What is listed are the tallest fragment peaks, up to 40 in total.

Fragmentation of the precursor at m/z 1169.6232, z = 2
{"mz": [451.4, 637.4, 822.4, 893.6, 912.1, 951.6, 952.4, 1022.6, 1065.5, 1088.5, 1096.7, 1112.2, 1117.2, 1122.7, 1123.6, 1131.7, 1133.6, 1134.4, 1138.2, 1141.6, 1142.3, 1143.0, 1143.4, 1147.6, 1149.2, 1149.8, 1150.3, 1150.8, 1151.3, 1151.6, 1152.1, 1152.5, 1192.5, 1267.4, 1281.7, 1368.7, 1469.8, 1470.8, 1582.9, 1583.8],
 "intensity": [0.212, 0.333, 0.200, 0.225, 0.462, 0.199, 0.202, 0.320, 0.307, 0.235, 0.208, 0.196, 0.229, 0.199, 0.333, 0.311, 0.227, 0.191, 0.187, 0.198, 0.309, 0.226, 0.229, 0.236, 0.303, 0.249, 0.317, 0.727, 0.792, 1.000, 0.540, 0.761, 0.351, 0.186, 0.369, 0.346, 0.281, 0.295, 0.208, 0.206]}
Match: INTQWLLTSGTTEANAWK[iTRAQ8plex], probability 0.99
Modifications: an iTRAQ 8-plex tag on K18; Precursor error: +2.0 ppm; Explained intensity: 29%; Cleavages seen: 10 of 17; Protein match: Streptavidin (P22629)
Fragment assignments: 1281.7 y9, 1368.7 y10, 637.4 y2, 1123.6 y7, 1022.6 y6, 1470.8 y11 13C, 1469.8 y11, 893.6 y5, 451.4 y1, 1096.7 b10-H2O, 1582.9 y12, 1583.8 y12 13C, 952.4 b8-H2O, 822.4 y4

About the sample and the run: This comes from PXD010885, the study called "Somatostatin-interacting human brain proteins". Source organism: Homo sapiens. Experimental condition: material: brain frontal lobe extract; clinical group: non-dementia postmortem; extract: streptavidin affinity capture eluate with biotinylated somatostatin peptide baits; mixed baits: SST28, SST14, SST14Δ7–10 control. The peptides come from proteins digested with trypsin. Fragmentation: CID; instrument: Orbitrap Fusion ETD. The fragment scans are low resolution (about ±0.5 m/z).